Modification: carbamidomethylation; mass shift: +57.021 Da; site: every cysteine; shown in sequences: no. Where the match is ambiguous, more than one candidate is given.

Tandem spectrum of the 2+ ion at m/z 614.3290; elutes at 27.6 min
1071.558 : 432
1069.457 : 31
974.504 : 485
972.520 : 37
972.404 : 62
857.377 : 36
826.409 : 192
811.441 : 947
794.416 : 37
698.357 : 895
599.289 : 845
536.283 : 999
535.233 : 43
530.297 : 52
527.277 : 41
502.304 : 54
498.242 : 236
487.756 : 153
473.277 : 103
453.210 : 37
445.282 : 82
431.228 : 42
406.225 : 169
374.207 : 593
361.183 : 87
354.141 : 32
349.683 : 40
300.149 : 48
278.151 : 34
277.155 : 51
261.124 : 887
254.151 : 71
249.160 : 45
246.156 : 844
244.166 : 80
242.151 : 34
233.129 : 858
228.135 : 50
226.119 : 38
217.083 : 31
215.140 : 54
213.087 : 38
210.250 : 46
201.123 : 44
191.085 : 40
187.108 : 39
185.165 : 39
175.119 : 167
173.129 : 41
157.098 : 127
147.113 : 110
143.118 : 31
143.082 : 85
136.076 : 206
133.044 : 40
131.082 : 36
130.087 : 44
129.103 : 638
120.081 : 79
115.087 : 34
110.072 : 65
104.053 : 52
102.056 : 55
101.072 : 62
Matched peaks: 110.07: Imm-H, 129.10: a2, 136.08: Imm-Y, 157.10: b2, 173.13: VT-CO internal, 175.12: y1, 201.12: VT internal, 233.13: PY-CO internal, 246.16: y2, 249.16: YL-CO internal, 254.15: b3, 261.12: PY internal, 277.16: YL internal, 300.15: y5++, 349.68: y6++, 354.14: THD internal, 361.18: y3, 374.21: PYL internal, 406.23: y7++, 453.21: VTHD internal, 473.28: VPYL internal, 487.76: y8++, 498.24: y4, 502.30: a5, 527.28: b10++, 530.30: b5, 536.28: y9++, 599.29: y5, 698.36: y6, 794.42: y7-NH3, 811.44: y7, 974.50: y8, 1071.56: y9
Proposed sequence: GVPYLVTHDAR, probability 0.99
Cleavages seen: 9 of 10
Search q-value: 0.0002
Protein: 40S ribosomal protein S4 (LOC116290685, A0A6P8HDA6)
Protein positions: 163-173
Neutral mass: 1226.643 Da
Order not fixed by the main ion series: G1-V2

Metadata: Source organism: Actinia fragacea. Sample details: extract: SDT buffer protein extract, trypsin digest. Digest: trypsin. MS2 spectra: HCD, acquired on Q Exactive HF.